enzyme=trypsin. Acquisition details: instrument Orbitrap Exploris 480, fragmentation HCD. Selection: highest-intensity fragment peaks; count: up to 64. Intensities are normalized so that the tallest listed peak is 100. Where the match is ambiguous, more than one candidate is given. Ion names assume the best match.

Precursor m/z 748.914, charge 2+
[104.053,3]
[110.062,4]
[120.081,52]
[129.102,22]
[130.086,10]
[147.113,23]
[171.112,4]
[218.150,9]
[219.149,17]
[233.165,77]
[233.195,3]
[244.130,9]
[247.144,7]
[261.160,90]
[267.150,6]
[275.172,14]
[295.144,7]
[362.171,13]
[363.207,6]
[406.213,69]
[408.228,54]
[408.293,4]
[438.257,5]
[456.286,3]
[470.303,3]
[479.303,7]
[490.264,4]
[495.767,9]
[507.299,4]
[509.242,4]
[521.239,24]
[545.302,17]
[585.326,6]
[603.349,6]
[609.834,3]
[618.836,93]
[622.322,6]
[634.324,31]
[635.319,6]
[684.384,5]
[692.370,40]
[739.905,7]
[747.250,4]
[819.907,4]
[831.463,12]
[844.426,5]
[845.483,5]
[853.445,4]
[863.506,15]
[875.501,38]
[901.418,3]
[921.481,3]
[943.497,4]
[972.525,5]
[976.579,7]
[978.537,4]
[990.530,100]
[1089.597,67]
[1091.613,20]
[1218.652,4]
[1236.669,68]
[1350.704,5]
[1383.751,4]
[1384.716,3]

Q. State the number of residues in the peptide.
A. Length: 13 residues.

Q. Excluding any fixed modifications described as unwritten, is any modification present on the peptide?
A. No.

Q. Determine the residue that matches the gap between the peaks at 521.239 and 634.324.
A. Difference 113.085, in line with leucine or isoleucine (L/I) (residue mass 113.084).

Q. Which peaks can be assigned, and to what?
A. 104.053 imm M, 120.081 imm F, 129.102 y1-H2O, 130.086 y1-NH3, 147.113 y1, 218.150 y2, 219.149 FV-CO internal, 233.165 a2, 244.130 DK internal, 247.144 FV internal, 261.160 b2, 267.150 FF-CO internal, 275.172 y3, 295.144 FF internal, 362.171 FVD internal, 406.213 y4, 408.228 b3, 438.257 y8++, 456.286 VDKL internal, 479.303 a4, 490.264 FVDK internal, 495.767 y9++, 507.299 b4, 509.242 FFVD internal, 521.239 y5, 545.302 y10++, 609.834 y11-H2O++, 618.836 y11++, 622.322 b5, 634.324 y6, 692.370 y12++, 739.905 p-H2O++, 863.506 b7, 875.501 y8, 972.525 y9-H2O, 976.579 b8, 990.530 y9, 1089.597 y10, 1091.613 b9, 1218.652 y11-H2O, 1236.669 y11, 1350.704 b12

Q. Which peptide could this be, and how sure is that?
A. LFFVDKLLDMGAK [high]